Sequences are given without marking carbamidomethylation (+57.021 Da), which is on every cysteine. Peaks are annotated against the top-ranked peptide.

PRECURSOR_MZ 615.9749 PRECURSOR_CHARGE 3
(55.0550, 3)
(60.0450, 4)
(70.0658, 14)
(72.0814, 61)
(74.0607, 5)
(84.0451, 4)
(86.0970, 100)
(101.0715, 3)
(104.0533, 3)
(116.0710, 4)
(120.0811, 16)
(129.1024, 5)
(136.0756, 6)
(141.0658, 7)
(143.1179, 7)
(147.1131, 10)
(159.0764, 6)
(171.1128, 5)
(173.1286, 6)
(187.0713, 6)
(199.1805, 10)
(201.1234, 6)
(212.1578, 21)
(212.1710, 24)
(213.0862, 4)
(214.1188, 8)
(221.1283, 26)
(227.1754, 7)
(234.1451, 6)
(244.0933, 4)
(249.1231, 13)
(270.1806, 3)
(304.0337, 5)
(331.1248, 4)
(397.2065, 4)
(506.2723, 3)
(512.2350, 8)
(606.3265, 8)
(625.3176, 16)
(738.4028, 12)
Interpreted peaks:
147.1131 y1 +K
74.0607 y1²⁺
234.1451 y2 +S
397.2065 y3 +Y
512.2350 y4 +D
625.3176 y5 +L
738.4028 y6 +L
249.1231 b2 +TF
129.1024 y1-H2O
221.1283 a2
173.1286 internal-SL-CO
199.1805 internal-LL-CO
201.1234 internal-SL
213.0862 internal-PD
227.1754 internal-LL
60.0450 S immonium
70.0658 P immonium
72.0814 V immonium
86.0970 L/I immonium
120.0811 F immonium
136.0756 Y immonium
Likeliest peptide: TFSSSSPDVSLLLDYSK
Confidence: 0.90
Mods: none; Chemical formula: C82H128N18O30; Calculated monoisotopic mass: 1844.9044 Da; Intensity explained: 72%; Cleavages seen: 7 of 16

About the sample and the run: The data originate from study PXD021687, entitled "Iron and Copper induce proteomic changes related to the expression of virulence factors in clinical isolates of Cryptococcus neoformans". The biological source of the sample is Cryptococcus neoformans VNI. Sample conditions: strain: clinical isolate 2807 (VNI); material: cytoplasmic protein extract of yeast cells; medium: minimal medium. The digest was prepared with trypsin. Spectrometer: Q Exactive HF.